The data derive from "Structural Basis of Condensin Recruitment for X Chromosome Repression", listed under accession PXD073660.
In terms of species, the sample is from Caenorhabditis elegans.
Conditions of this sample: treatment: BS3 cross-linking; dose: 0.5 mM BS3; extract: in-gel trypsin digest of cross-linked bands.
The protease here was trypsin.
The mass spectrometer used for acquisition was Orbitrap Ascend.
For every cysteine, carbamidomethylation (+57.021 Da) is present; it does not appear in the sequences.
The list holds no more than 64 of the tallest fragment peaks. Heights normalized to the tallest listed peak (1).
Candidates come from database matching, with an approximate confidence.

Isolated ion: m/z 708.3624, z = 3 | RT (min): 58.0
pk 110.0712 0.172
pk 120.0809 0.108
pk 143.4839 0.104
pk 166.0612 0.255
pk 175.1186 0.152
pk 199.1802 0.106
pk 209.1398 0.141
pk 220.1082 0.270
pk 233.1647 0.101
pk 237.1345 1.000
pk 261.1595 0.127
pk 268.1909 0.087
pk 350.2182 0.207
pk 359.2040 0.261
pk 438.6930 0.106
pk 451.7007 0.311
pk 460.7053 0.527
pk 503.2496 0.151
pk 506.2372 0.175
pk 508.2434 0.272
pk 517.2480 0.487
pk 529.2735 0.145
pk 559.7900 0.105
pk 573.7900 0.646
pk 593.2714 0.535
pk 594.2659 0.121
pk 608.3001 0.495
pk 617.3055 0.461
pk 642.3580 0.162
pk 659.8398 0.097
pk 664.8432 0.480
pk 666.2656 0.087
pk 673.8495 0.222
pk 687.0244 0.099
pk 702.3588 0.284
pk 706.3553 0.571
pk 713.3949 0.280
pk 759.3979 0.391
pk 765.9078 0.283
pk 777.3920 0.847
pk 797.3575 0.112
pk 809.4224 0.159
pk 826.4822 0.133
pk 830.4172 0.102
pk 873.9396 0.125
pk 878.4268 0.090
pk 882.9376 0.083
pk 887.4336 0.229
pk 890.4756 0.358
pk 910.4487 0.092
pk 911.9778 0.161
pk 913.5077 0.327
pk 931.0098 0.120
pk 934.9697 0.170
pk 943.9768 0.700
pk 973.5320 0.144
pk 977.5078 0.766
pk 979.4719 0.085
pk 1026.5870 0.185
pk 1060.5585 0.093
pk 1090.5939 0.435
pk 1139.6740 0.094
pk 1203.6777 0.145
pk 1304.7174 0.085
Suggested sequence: VHIN(deam)GCHTLLSLALSM(ox)PSR
P(correct): 75%
Close rivals: none of these - 25%
Measured neutral mass: 2122.065 Da
Peak annotations: 237.13 [b2+], 777.39 [y7+], 977.51 [y9+], 943.98 [y17++], 573.79 [b10++], 706.36 [y6+], 593.27 [y5+], 460.71 [b8++], 608.30 [b11-H2O++], 517.25 [b9++], 664.84 [b12-H2O++], 617.31 [b11++], 1090.59 [y10+], 890.48 [y8+], 913.51 [y9-CH4SO+], 451.70 [b8-H2O++], 702.36 [p-H2O+++], 765.91 [b14++], 713.39 [y7-CH4SO+], 508.24 [b9-H2O++], 359.20 [y3+], 887.43 [y16++], 673.85 [b12++], 350.22 [b3+], 1026.59 [y10-CH4SO+], 506.24 [y4+], 110.07 [immonium H], 934.97 [y17-H2O++], 642.36 [y6-CH4SO+], 911.98 [y17-CH4SO++], 809.42 [b15++], 175.12 [y1+], 529.27 [y5-CH4SO+], 1203.68 [y11+], 209.14 [a2+], 826.48 [y8-CH4SO+], 873.94 [b16-H2O++], 1139.67 [y11-CH4SO+], 878.43 [y16-H2O++], 1304.72 [y12+], 882.94 [b16++]